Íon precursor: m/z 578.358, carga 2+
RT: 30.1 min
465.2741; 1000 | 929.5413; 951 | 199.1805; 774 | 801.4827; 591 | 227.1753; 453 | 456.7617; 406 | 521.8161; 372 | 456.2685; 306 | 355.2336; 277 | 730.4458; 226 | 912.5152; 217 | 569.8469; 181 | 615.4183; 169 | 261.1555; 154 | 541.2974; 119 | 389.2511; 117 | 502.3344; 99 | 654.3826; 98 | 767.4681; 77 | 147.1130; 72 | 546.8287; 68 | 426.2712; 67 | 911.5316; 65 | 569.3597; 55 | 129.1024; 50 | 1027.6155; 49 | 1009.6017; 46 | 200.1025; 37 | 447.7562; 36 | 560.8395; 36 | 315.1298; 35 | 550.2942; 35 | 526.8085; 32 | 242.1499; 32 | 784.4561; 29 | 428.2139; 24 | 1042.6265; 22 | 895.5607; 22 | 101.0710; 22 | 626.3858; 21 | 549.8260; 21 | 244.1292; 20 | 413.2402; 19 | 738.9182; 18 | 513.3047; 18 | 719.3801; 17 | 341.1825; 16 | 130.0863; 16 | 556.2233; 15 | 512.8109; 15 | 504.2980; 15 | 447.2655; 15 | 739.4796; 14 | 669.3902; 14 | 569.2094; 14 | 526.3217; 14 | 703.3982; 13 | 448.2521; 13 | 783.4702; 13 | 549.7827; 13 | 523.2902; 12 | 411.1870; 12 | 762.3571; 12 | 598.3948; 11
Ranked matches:
1. LIQADILKNK (0.99)
PTMs: none
Share of listed intensity explained: 93%
Cleavages seen: 9 of 9
Neutral mass: 1154.701 Da
Interpreted peaks:
465.2741; 1000 "y8++" | 929.5413; 951 "y8" | 199.1805; 774 "a2" | 801.4827; 591 "y7" | 227.1753; 453 "b2" | 456.7617; 406 "y8-NH3++" | 521.8161; 372 "y9++" | 456.2685; 306 "y8-H2O++" | 355.2336; 277 "b3" | 730.4458; 226 "y6" | 912.5152; 217 "y8-NH3" | 569.8469; 181 "parent-NH3++" | 615.4183; 169 "y5" | 261.1555; 154 "y2" | 541.2974; 119 "b5" | 389.2511; 117 "y3" | 502.3344; 99 "y4" | 654.3826; 98 "b6" | 767.4681; 77 "b7" | 147.1130; 72 "y1" | 546.8287; 68 "?" | 426.2712; 67 "b4" | 911.5316; 65 "y8-H2O" | 569.3597; 55 "?" | 129.1024; 50 "y1-H2O" | 1027.6155; 49 "?" | 1009.6017; 46 "b9" | 200.1025; 37 "int(QA)" | 447.7562; 36 "?" | 560.8395; 36 "?" | 315.1298; 35 "int(QAD)" | 550.2942; 35 "?" | 526.8085; 32 "?" | 242.1499; 32 "int(IQ)" | 784.4561; 29 "y7-NH3" | 428.2139; 24 "int(IQAD)" | 1042.6265; 22 "y9" | 895.5607; 22 "b8" | 101.0710; 22 "Q immonium" | 626.3858; 21 "a6" | 549.8260; 21 "?" | 244.1292; 20 "y2-NH3" | 413.2402; 19 "int(ADIL)" | 738.9182; 18 "?" | 513.3047; 18 "y9-NH3++" | 719.3801; 17 "?" | 341.1825; 16 "?" | 130.0863; 16 "y1-NH3" | 556.2233; 15 "?" | 512.8109; 15 "y9-H2O++" | 504.2980; 15 "?" | 447.2655; 15 "?" | 739.4796; 14 "?" | 669.3902; 14 "?" | 569.2094; 14 "?" | 526.3217; 14 "?" | 703.3982; 13 "?" | 448.2521; 13 "?" | 783.4702; 13 "y7-H2O" | 549.7827; 13 "?" | 523.2902; 12 "b5-H2O" | 411.1870; 12 "?" | 762.3571; 12 "?" | 598.3948; 11 "y5-NH3"

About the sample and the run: These are HCD spectra. The sample consists of synthetic peptides.